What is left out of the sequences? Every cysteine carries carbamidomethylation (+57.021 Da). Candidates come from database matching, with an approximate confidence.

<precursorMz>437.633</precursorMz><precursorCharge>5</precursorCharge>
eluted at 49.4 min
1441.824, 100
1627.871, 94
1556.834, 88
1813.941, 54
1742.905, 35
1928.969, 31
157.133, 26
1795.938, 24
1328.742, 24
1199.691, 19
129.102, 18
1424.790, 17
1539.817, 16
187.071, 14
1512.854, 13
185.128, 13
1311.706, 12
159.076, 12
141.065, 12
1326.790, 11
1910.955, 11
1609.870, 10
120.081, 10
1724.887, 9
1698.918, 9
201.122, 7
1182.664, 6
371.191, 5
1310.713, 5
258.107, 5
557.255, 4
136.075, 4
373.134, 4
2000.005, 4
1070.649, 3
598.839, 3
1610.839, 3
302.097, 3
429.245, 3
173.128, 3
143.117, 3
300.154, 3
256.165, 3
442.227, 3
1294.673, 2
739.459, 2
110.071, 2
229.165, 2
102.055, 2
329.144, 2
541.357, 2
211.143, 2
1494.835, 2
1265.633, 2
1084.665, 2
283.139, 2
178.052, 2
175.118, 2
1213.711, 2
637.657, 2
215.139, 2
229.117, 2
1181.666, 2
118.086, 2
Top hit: ALADADADLEERLKNLRRD (prob. 99%)
Modifications: none
Share of listed intensity explained: 84%
Cleavages seen: 10 of 18
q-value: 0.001
Protein: Charged multivesicular body protein 2a (Chmp2a, Q9DB34)
Protein positions: 204-222
Species: Mus musculus
Measured neutral mass: 2183.129 Da
Residues the ladder does not order: A1-L2, R12-D19
Labelled peaks:
1441.824, 100 = y_11
1627.871, 94 = y_13
1556.834, 88 = y_12
1813.941, 54 = y_15
1742.905, 35 = y_14
1928.969, 31 = y_16
157.133, 26 = a_2
1795.938, 24 = y_15-H2O
1328.742, 24 = y_10
1199.691, 19 = y_9
129.102, 18 = ?
1424.790, 17 = y_11-NH3
1539.817, 16 = y_12-NH3
187.071, 14 = int(AD)
1512.854, 13 = ?
185.128, 13 = b_2
1311.706, 12 = y_10-NH3
159.076, 12 = int(AD-CO)
141.065, 12 = ?
1326.790, 11 = ?
1910.955, 11 = y_16-H2O
1609.870, 10 = y_13-H2O
120.081, 10 = ?
1724.887, 9 = y_14-H2O
1698.918, 9 = ?
201.122, 7 = int(DL-CO)
1182.664, 6 = y_9-NH3
371.191, 5 = b_4
1310.713, 5 = y_10-H2O
258.107, 5 = int(ADA)
557.255, 4 = b_6
136.075, 4 = ?
373.134, 4 = int(ADAD)
2000.005, 4 = y_17
1070.649, 3 = y_8
598.839, 3 = ?
1610.839, 3 = y_13-NH3
302.097, 3 = int(DAD)
429.245, 3 = ?
173.128, 3 = ?
143.117, 3 = ?
300.154, 3 = int(LAD)
256.165, 3 = b_3
442.227, 3 = b_5
1294.673, 2 = ?
739.459, 2 = ?
110.071, 2 = ?
229.165, 2 = ?
102.055, 2 = Imm-E
329.144, 2 = ?
541.357, 2 = ?
211.143, 2 = ?
1494.835, 2 = ?
1265.633, 2 = ?
1084.665, 2 = ?
283.139, 2 = ?
178.052, 2 = ?
175.118, 2 = ?
1213.711, 2 = ?
637.657, 2 = ?
215.139, 2 = ?
229.117, 2 = int(DL)
1181.666, 2 = ?
118.086, 2 = ?

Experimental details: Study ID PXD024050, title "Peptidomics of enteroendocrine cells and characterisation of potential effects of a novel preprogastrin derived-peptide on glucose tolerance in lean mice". The material is from Mus musculus. These peptides were analyzed without prior protease digestion. The instrument was Q Exactive.